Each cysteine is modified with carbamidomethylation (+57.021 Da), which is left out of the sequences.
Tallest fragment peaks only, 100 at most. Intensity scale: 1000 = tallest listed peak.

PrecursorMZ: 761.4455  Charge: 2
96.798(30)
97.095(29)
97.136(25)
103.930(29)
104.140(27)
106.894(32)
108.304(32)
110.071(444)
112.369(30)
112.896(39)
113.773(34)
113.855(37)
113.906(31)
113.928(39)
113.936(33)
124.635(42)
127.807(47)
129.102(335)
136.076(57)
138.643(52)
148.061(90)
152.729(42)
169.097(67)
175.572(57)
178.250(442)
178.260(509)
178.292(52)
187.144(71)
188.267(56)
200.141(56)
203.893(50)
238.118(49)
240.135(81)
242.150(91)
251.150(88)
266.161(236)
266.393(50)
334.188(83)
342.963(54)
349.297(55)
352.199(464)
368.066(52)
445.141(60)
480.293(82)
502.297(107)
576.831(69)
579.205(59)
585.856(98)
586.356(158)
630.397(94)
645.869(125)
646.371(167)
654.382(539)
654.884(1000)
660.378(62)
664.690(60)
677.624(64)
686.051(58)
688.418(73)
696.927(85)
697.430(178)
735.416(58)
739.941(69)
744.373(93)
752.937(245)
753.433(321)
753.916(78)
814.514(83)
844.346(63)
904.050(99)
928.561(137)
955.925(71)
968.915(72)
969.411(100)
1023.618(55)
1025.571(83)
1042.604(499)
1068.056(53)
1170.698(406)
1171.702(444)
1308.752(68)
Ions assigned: 148.06: y1 +E, 502.30: y4 +VVR, 630.40: y5 +K, 814.51: y7 +AL, 928.56: y8 +N, 1042.60: y9 +N, 1170.70: y10 +K, 585.86: y10²⁺, 654.38: y11²⁺ +H, 352.20: b3 +TLH, 480.29: b4 +K, 1025.57: y9-NH3, 645.87: y11-NH3²⁺, 334.19: b3-H2O, 187.14: a2, 752.94: parent-NH3²⁺, 110.07: imm(H), 646.37: y11-NH3²⁺ 13C, 753.43: parent-NH3²⁺ 13C, 1171.70: y10 13C
Best hit: TLHKNNALKVVRE
ID confidence: confident
Elemental formula: C66H116N22O19
Precursor mass error: -1.5 ppm
Intensity explained: 44%
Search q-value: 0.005
From protein: Myosin-10 (MYH10, P35580)
Position in protein: 1103-1115
Protein's organism: Homo sapiens
Observed mass: 1520.876 Da
Stretches of unproven order: T1-L2, A7-L8, V10-R12

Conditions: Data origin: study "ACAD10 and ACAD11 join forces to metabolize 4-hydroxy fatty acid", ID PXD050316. The sample comes from Homo sapiens. Sample details: material: cell lysate affinity pull-down; extract: anti-HA pull-down. Proteins were subjected to digestion with Glu-C. Peptides were fragmented with HCD and the spectra were recorded on Orbitrap Fusion Lumos.